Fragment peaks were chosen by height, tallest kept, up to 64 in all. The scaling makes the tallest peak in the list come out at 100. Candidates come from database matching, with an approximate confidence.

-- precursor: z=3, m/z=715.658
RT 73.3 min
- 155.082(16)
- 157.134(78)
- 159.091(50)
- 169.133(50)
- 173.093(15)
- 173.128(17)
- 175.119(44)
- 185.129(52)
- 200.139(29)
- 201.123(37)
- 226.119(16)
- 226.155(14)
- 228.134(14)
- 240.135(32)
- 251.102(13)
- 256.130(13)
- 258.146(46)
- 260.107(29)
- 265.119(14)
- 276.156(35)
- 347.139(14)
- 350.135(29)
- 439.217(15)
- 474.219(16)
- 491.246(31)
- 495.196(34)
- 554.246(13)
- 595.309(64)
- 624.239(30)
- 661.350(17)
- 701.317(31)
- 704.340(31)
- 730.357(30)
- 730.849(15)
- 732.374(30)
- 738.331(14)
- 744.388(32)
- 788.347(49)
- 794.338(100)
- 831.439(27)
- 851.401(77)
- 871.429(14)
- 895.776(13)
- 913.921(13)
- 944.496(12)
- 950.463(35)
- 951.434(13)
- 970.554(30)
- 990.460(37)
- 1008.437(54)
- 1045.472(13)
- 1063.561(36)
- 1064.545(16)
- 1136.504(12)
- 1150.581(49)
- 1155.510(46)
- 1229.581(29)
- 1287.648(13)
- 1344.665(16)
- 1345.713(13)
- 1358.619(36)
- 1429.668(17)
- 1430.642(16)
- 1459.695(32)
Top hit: ANHGDELGPVFGYSFDYEK
Match confidence: 99%
Formula: C98H133N23O32 | Calculated monoisotopic mass: 2143.9487 Da | Matched intensity: 28% | Bonds covered: 10 of 18 | Observed mass: 2143.952 Da
Labelled peaks: 258.146: y2-H2O, 276.156: y2, 350.135: internal-SFD, 439.217: y3, 495.196: b5, 554.246: y4, 624.239: b6, 701.317: y5, 788.347: y6, 794.338: b8, 990.460: b10, 1008.437: y8, 1155.510: y9

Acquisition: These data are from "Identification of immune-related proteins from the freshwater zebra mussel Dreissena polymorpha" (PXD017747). Organism(s): Dreissena polymorpha. Digest: trypsin. Instrument used: Q Exactive HF.